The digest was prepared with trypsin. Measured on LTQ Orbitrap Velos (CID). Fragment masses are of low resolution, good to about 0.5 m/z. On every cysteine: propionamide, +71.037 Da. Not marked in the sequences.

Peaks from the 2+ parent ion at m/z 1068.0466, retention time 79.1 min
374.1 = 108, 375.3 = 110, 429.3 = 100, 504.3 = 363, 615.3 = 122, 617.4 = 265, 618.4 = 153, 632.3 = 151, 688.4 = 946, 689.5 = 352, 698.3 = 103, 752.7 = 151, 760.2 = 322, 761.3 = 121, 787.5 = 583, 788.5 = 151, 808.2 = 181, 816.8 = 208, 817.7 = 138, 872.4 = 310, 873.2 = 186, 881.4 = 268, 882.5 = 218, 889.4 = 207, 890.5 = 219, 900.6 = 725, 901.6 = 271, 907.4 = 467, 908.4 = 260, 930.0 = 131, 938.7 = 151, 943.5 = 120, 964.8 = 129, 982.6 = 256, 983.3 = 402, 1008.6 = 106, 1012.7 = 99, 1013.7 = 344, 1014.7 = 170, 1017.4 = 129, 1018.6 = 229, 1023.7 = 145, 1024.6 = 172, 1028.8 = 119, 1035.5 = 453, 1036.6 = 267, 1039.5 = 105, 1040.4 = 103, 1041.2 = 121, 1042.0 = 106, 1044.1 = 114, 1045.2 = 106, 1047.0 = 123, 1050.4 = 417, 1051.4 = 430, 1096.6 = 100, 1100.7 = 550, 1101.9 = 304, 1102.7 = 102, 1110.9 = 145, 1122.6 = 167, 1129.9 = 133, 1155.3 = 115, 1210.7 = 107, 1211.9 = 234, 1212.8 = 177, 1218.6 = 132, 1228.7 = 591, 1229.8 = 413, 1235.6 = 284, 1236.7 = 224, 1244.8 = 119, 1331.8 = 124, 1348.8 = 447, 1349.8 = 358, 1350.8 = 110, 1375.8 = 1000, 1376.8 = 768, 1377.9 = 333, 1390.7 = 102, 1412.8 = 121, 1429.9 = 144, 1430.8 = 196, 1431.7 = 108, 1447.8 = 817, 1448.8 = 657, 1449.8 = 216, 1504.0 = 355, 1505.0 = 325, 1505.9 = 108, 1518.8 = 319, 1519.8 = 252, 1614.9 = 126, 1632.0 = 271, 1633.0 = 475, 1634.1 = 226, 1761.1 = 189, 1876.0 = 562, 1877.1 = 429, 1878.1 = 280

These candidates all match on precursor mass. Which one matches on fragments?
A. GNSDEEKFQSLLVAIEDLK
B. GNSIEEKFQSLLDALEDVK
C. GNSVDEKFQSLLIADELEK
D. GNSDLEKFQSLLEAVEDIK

A - GNSDEEKFQSLLVAIEDLK. Matched b and y ions by option: 33 for A, 11 for B, 7 for C and 15 for D.

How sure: 99%
Assigned peaks: 374.1 b4, 375.3 y3, 504.3 y4, 615.3 b6-NH3, 617.4 y5, 632.3 b6, 688.4 y6, 689.5 y6 isotope, 752.7 y13 2+, 760.2 b14 2+, 787.5 y7, 788.5 y7 isotope, 889.4 b8-H2O, 890.5 b8-NH3, 900.6 y8, 901.6 y8 isotope, 907.4 b8, 908.4 b8 isotope, 982.6 y17 2+, 1013.7 y9, 1014.7 y9 isotope, 1017.4 b9-H2O, 1018.6 b9-NH3, 1035.5 b9, 1036.6 b9 isotope, 1100.7 y10, 1101.9 y10 isotope, 1122.6 b10, 1210.7 y11-H2O, 1218.6 b11-NH3, 1228.7 y11, 1229.8 y11 isotope, 1235.6 b11, 1236.7 b11 isotope, 1348.8 b12, 1349.8 b12 isotope, 1375.8 y12, 1376.8 y12 isotope, 1447.8 b13, 1448.8 b13 isotope, 1504.0 y13, 1505.0 y13 isotope, 1518.8 b14, 1519.8 b14 isotope, 1614.9 b15-NH3, 1632.0 b15, 1633.0 y14, 1634.1 y14 isotope, 1876.0 b17, 1877.1 y16, 1878.1 y16 isotope